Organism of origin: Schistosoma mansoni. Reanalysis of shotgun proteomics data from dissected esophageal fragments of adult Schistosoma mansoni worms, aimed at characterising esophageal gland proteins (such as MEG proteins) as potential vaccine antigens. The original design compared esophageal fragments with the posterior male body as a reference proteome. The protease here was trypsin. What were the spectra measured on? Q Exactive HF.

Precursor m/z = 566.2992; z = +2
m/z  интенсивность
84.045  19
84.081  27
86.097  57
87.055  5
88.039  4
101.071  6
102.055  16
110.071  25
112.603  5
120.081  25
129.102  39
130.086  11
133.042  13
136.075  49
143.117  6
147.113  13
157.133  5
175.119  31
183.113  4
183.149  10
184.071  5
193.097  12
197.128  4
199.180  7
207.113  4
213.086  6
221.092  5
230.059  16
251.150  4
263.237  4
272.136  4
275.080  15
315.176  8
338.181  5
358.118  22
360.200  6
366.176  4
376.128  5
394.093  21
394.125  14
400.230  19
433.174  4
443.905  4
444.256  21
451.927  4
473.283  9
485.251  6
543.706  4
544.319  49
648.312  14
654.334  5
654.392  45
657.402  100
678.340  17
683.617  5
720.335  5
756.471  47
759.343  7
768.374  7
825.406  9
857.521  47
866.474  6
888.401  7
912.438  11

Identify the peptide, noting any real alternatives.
{"C[+57.0215]NTVLAIANR": "99%"}

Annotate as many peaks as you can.
- y6, 657.402
- imm. L/I, 86.097
- y5, 544.319
- y7, 756.471
- y8, 857.521
- y1, 175.119
- b3-H2O, 358.118
- b2, 275.080
- a1, 133.042
- y4, 473.283
- y3, 360.200
- b3, 376.128
- imm. N, 87.055
- y2-NH3, 272.136